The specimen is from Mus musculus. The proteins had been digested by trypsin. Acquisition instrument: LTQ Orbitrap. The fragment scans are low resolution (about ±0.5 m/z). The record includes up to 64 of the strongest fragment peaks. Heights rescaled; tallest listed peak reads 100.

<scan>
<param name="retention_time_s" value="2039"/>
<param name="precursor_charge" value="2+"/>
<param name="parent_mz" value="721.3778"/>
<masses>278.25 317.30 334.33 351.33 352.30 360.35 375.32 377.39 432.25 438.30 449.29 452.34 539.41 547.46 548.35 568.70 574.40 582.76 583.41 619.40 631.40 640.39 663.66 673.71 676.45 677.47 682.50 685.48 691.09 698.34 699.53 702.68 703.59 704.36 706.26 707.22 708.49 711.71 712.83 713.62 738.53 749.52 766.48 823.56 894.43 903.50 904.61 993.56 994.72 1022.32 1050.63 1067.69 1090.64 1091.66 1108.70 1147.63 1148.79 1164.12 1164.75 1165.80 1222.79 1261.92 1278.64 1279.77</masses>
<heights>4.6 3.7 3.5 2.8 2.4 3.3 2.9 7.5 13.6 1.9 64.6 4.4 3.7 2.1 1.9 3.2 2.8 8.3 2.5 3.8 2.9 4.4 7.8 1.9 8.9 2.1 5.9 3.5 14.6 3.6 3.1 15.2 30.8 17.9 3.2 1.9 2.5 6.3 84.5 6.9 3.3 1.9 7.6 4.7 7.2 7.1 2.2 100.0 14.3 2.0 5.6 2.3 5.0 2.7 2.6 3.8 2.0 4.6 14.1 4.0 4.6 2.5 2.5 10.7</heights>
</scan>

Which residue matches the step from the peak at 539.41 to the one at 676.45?
A difference of 137.04 is observed; it matches histidine (H), residue mass 137.06.

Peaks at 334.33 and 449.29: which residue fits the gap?
Gap of 114.96 observed, consistent with residue mass 115.03 for aspartate (D).

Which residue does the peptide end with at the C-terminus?
Arginine [R].

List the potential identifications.
R[+6.0201]GNDVAFHFNPR[+6.0201]
Match confidence: 99%

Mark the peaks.
  278.25 y2
  317.30 b3-NH3
  334.33 b3
  375.32 y3-NH3
  432.25 b4-NH3
  449.29 b4
  539.41 y4
  582.76 b10++
  619.40 b6
  640.39 y11++
  676.45 y5
  677.47 y5 isotope
  712.83 prec-H2O++
  749.52 b7-NH3
  766.48 b7
  823.56 y6
  903.50 b8
  904.61 b8 isotope
  993.56 y8
  994.72 y8 isotope
  1050.63 b9
  1090.64 y9-H2O
  1108.70 y9
  1147.63 b10-NH3
  1148.79 b10-NH3 isotope
  1164.75 b10
  1165.80 b10 isotope
  1222.79 y10
  1279.77 y11